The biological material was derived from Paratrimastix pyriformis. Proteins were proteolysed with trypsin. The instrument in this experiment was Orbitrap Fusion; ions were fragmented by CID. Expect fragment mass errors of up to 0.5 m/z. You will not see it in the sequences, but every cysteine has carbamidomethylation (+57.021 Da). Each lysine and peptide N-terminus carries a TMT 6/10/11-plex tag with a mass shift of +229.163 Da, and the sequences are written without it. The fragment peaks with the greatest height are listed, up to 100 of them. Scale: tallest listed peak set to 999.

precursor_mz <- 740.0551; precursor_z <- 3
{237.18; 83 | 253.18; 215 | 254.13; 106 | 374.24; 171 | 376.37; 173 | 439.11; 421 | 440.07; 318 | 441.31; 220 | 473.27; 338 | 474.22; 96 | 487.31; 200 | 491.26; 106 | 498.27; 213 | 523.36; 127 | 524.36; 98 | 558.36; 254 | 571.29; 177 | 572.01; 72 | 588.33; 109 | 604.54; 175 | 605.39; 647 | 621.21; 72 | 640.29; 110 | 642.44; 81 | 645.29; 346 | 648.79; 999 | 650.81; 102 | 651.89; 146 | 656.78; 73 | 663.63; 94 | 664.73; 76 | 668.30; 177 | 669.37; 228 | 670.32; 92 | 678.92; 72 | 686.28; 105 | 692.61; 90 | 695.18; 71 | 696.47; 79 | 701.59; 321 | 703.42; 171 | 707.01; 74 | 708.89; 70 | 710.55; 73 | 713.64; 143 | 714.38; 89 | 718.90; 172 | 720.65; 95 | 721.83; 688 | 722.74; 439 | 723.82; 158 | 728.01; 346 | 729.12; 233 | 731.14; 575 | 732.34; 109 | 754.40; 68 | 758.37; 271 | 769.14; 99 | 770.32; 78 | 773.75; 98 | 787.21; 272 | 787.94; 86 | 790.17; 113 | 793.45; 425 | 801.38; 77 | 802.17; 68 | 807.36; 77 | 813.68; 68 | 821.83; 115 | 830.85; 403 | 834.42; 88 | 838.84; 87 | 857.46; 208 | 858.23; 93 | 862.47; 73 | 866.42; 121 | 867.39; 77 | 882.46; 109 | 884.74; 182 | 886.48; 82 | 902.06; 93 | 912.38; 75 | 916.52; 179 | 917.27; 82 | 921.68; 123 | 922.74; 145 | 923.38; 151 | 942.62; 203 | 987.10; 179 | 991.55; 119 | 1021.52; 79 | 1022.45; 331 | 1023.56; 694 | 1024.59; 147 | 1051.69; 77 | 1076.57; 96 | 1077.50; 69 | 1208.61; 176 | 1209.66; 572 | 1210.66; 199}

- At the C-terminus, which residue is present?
  Arginine, symbol R.

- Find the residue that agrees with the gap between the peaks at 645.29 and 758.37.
  Gap of 113.08 observed, consistent with residue mass 113.08 for leucine or isoleucine (L/I).

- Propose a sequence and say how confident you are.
  HTDGLELFCSAISALQAR
Conf.: 99%

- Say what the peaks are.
  374.24 = y3, 487.31 = y4, 498.27 = b7++, 558.36 = y5, 572.01 = b8++, 640.29 = b4, 645.29 = y6, 651.89 = b9++, 695.18 = b10++, 721.83 = b11-H2O++, 731.14 = b11++, 758.37 = y7, 790.17 = y14++, 830.85 = b13++, 866.42 = b14++, 882.46 = b6, 916.52 = y9, 987.10 = b16++, 1022.45 = b17++, 1076.57 = y10, 1077.50 = y10 isotope

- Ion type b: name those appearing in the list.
  b4, b6, b7, b8, b9, b10, b11, b13, b14, b16 and b17.

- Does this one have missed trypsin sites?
  There are none.

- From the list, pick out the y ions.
  y3, y4, y5, y6, y7, y9, y10 and y14.

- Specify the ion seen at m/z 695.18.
  m/z 695.18 is due to b10++, that is, the first 10 residues (HTDGLELFCS), charge 2+.